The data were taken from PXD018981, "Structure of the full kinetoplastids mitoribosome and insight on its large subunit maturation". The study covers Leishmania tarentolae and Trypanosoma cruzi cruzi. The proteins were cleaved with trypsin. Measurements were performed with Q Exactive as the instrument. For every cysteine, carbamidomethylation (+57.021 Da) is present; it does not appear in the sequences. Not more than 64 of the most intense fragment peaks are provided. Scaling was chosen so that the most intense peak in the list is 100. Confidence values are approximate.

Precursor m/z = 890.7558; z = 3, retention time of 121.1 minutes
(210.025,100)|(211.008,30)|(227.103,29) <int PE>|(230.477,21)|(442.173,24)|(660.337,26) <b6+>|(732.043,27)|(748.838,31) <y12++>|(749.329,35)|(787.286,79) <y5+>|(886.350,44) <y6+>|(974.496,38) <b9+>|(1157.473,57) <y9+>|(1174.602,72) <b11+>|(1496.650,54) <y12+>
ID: STRESVQSVLSPELGDVVYCCER
Confidence: 0.90
Other candidates: none close
Mods: only the fixed ones
Formula: C110H180N32O41S2
Precursor mass error: +1.1 ppm
Explained intensity: 64%
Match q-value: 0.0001
Observed mass: 2669.246 Da
Order not fixed by the main ion series: S1-V6, Q7-V9, L10-S11, P12-L14, G15-V17, Y19-R23